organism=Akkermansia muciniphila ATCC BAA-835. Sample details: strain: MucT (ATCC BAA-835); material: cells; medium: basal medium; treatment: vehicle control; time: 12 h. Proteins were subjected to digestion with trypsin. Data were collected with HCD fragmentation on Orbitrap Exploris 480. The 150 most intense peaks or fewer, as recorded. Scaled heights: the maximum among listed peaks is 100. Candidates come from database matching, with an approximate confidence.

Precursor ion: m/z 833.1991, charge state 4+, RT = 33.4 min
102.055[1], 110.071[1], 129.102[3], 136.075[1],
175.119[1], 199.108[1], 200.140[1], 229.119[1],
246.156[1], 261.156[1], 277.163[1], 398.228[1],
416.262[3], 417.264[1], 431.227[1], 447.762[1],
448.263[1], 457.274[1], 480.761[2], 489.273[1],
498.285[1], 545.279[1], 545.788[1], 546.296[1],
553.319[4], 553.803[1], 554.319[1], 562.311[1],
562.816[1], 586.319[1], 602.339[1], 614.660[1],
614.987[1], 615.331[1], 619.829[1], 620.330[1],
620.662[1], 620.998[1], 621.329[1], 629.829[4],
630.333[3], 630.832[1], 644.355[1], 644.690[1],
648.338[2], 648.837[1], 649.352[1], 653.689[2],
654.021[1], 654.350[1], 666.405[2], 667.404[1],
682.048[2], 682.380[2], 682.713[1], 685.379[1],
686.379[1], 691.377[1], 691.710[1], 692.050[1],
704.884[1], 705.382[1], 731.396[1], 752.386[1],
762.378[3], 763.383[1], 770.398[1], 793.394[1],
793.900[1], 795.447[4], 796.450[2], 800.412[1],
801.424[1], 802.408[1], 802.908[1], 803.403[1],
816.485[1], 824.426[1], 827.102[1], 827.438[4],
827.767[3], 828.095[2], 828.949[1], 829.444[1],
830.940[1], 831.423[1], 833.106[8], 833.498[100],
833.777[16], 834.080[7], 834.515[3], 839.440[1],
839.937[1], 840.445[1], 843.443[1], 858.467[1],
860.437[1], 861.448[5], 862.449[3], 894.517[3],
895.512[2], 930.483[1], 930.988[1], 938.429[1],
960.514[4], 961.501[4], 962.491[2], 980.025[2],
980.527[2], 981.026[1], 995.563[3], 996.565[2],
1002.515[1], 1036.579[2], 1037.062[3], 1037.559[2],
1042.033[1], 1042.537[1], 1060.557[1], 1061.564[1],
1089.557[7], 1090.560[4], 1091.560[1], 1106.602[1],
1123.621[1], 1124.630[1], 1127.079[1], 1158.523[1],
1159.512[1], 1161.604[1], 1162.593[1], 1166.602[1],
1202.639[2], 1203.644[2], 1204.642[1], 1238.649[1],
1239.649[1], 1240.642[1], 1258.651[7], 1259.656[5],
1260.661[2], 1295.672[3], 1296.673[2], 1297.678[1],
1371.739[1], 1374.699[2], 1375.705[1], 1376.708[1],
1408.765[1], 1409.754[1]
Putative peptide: SAAKVEVDTTVKNTTDKAVIPTVTEEILDGGK
Reliability: 99%
Close rivals: none found
Theoretical neutral mass: 3328.7613 Da
Explained intensity: 17%
Backbone bonds with an ion: 18 of 31
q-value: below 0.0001
Protein's organism: Akkermansia muciniphila
Neutral mass: 3328.767 Da
Stretches of unproven order: S1-V5, V11-K12, N13-D16, K17-A18, L28-D29, G30-K32
Peak assignments: 102.055 [immonium E], 129.102 [y1-H2O], 261.156 [y3], 457.274 [b5], 489.273 [y5], 586.319 [b6], 602.339 [y6], 615.331 [b12++], 620.662 [b18+++], 620.998 [b18+++ isotope], 621.329 [b18+++ 2nd isotope], 629.829 [y12++], 630.333 [y12++ isotope], 630.832 [y12++ 2nd isotope], 653.689 [b19+++], 654.021 [b19+++ isotope], 654.350 [b19+++ 2nd isotope], 685.379 [b7], 686.379 [y13++], 691.377 [b20+++], 691.710 [b20+++ isotope], 692.050 [b20+++ 2nd isotope], 731.396 [y7], 800.412 [b8], 828.949 [p-NH3++++], 830.940 [b16++], 860.437 [y8], 930.483 [b18++], 930.988 [b18++ isotope], 961.501 [y9], 980.025 [b19++], 980.527 [b19++ isotope], 981.026 [b19++ 2nd isotope], 1002.515 [b10], 1036.579 [b20++], 1042.033 [y20-H2O++], 1042.537 [y20-H2O++ isotope], 1060.557 [y10], 1061.564 [y10 isotope], 1106.602 [y21-NH3++], 1161.604 [y11], 1240.642 [y12-H2O], 1258.651 [y12], 1371.739 [y13]
Likely also present: RLFESEVVEIGDQTVEIHGIAR (3+), giving 175.119 [y1], 246.156 [y2], 416.262 [y4], 417.264 [b3], 553.319 [y5], 666.405 [y6], 762.378 [b6], 795.447 [y7], 861.448 [b7], 894.517 [y8], 960.514 [b8], 995.563 [y9], 1089.557 [b9], 1123.621 [y10], 1202.639 [b10], 1238.649 [y11], 1259.656 [b11], 1295.672 [y12], 1374.699 [b12], 1408.765 [y13]